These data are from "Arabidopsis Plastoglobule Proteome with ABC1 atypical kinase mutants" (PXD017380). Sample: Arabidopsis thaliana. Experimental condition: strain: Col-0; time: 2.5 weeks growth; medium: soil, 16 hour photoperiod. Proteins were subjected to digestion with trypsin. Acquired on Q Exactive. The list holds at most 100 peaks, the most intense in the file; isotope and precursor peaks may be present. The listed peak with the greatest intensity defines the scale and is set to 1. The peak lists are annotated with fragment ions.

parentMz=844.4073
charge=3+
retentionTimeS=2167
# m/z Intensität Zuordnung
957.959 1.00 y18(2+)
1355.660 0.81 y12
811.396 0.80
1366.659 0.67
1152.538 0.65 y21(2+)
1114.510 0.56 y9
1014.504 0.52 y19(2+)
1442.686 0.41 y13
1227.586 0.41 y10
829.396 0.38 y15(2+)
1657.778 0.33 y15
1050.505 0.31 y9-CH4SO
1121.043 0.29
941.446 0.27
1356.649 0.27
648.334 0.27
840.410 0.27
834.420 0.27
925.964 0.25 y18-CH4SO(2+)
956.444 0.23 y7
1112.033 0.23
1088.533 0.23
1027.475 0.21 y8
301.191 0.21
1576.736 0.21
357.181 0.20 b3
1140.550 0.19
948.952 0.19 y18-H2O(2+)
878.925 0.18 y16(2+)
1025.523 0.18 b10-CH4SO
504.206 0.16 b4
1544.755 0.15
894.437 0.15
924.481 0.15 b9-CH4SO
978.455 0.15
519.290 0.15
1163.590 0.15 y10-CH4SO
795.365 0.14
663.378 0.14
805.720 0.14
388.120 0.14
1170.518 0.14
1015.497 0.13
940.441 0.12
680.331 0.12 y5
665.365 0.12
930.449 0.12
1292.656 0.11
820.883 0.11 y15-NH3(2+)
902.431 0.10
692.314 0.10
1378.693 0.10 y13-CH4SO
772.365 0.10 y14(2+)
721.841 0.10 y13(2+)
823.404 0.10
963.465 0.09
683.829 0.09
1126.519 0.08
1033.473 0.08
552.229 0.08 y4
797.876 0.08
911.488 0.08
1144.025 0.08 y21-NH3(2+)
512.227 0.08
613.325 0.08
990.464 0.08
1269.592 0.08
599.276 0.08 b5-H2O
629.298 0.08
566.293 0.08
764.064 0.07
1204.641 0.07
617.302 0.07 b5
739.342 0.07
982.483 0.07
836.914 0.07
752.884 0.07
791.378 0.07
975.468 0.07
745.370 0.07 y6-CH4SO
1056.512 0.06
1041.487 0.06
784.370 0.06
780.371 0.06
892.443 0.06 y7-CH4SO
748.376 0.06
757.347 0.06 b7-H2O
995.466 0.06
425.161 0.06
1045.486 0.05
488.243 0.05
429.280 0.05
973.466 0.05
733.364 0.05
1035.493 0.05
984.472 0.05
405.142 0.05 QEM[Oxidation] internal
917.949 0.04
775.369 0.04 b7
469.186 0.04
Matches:
#1 VQEM[Oxidation]IGTVNTSGALSAFEKM[Oxidation]EEK | 99%
Molecular formula: C106H175N27O40S2
Theoretical neutral mass: 2530.1931 Da
Precursor error: +2.7 ppm
Share of listed intensity explained: 49%
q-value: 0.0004
Neutral mass: 2530.200 Da